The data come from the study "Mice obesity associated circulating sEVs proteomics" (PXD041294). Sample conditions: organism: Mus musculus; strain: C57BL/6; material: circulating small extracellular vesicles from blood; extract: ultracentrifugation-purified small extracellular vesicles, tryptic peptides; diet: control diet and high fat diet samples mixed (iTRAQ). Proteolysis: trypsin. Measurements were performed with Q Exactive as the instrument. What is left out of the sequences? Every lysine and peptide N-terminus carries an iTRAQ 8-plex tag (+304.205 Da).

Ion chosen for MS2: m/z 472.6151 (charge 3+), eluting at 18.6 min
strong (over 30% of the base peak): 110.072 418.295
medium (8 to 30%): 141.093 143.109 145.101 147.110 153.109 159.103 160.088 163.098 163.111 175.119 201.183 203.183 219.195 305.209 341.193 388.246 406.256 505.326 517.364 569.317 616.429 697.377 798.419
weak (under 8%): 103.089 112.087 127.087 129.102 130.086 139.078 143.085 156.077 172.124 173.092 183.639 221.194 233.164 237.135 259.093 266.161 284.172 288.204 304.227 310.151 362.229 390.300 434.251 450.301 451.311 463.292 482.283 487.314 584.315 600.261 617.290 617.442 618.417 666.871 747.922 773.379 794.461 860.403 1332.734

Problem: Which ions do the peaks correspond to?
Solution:
H immonium: 110.072
R-NH3 immonium: 112.087
y1: 175.119
y2: 288.204
b1: 406.256
y4: 482.283
b2-H2O: 487.314
b2: 505.326
y5: 569.317
b3: 618.417
y7: 697.377
y8: 798.419

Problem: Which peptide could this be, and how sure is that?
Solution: TVLTGASGHLR
Estimated probability: 0.99

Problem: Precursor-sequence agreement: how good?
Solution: By calculation the m/z is 472.6139, which means an error of +2.5 ppm.

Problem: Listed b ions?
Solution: b1, b2 and b3.

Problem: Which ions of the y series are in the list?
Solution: y1, y2, y4, y5, y7 and y8.